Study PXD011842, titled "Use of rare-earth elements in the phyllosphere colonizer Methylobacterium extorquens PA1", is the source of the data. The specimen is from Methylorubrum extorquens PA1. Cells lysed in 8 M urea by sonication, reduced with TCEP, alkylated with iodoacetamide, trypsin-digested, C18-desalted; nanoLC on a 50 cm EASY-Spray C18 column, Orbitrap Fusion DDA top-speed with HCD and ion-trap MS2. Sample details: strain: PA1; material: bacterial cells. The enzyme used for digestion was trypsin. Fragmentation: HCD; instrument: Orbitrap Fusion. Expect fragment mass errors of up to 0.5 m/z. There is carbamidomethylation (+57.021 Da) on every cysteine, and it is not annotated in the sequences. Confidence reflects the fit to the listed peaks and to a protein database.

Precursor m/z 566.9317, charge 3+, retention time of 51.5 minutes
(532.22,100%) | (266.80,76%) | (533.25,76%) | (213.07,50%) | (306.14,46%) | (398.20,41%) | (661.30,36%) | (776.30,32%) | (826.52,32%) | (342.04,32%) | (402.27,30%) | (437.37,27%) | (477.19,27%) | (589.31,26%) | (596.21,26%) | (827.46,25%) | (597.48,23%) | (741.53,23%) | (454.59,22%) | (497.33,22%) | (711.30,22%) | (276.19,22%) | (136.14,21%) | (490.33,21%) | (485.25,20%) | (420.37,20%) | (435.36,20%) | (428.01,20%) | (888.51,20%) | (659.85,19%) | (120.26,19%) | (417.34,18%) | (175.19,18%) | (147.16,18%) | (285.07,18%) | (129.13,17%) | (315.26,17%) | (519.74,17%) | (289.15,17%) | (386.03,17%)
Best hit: LFHVVDDPDEPEMR
How sure: near certain, 99%
Mass error: +0.8 ppm; Intensity explained: 43%; Bonds covered: 9 of 13; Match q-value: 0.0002; Observed mass: 1697.773 Da; Residues whose order the peaks leave open: L1-H3, P11-E12
Peak identities: 175.19 = y(1), 266.80 = y(4)^2, 289.15 = y(2)-17, 306.14 = y(2), 398.20 = b(3), 437.37 = y(7)^2, 497.33 = b(4), 519.74 = b(9)^2, 532.22 = y(4), 596.21 = b(5), 661.30 = y(5), 776.30 = y(6), 826.52 = b(7)